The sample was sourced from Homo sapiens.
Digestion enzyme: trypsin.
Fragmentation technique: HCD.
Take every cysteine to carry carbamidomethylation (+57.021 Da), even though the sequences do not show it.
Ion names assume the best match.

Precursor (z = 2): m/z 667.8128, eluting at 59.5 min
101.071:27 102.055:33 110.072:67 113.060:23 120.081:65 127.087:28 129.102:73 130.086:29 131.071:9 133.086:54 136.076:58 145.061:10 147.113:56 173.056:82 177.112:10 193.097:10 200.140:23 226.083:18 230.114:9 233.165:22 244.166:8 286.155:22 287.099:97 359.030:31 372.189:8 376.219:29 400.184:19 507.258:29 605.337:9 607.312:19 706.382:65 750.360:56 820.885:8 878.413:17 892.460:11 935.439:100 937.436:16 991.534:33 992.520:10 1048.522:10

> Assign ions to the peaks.
101.071 is immonium Q, 102.055 is immonium E, 129.102 is y(1)-H2O, 130.086 is y(1)-NH3, 145.061 is a(1), 147.113 is y(1), 173.056 is b(1), 230.114 is int. TQ, 287.099 is b(2), 372.189 is a(3), 376.219 is y(3), 400.184 is b(3), 507.258 is y(4), 750.360 is y(6), 878.413 is y(7), 935.439 is y(8), 1048.522 is y(9)

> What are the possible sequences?
(+43.01)-ENLGQGWMTQK
Est. probability: 99%
Alternative assignments: none found

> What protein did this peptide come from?
Epoxide hydrolase 1 (EPHX1, P07099), residues 376 to 386.

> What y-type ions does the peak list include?
y1, y3, y4, y6, y7, y8 and y9.

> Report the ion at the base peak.
m/z 935.439 = y(8); the last 8 residues (GQGWMTQK), charge 1+.